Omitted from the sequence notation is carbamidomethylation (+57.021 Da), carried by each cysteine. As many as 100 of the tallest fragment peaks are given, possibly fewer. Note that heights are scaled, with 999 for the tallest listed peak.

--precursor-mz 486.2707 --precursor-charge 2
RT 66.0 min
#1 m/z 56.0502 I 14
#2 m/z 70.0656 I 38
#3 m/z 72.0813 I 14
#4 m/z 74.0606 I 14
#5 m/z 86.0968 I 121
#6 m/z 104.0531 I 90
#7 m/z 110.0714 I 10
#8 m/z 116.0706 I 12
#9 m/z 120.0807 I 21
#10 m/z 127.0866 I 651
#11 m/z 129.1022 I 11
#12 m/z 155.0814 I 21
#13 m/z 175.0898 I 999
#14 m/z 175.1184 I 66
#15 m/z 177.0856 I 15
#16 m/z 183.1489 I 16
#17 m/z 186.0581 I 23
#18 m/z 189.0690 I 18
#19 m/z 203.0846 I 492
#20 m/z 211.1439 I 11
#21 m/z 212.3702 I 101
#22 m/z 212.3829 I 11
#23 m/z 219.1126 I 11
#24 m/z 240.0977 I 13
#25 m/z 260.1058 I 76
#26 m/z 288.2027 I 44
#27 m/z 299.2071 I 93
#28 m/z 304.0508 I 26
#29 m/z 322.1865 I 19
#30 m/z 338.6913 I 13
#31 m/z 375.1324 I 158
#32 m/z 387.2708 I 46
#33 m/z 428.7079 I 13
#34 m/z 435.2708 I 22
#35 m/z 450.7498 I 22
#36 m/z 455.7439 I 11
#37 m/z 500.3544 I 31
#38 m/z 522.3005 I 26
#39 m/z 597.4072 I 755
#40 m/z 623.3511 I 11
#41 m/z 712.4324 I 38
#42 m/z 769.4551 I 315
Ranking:
1. AMGDPIVLR - 0.99
Modified residues: none | Chemical formula: C42H74N12O12S | Theoretical neutral mass: 970.5270 Da | Precursor error: -0.1 ppm | Share of listed intensity explained: 76% | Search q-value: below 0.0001 | Protein's organism: Cryptococcus neoformans
Peak labels: y_1 (175.1184), y_2 (288.2027), y_3 (387.2708), y_4 (500.3544), y_5 (597.4072), y_5 2+ (299.2071), y_6 (712.4324), y_7 (769.4551), y_8 2+ (450.7498), b_2 (203.0846), b_3 (260.1058), b_4 (375.1324), a_2 (175.0898), internal-PI-CO (183.1489), internal-MG (189.0690), internal-PI (211.1439), Imm-P (70.0656), Imm-V (72.0813), Imm-L/I (86.0968), Imm-M (104.0531)

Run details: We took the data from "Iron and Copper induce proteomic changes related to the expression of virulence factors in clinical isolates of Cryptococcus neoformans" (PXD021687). Source organism: Cryptococcus neoformans VNI. The sample: strain: clinical isolate 2807 (VNI); material: cytoplasmic protein extract of yeast cells; medium: minimal medium. Proteolysis was carried out with trypsin. Which instrument? Q Exactive HF.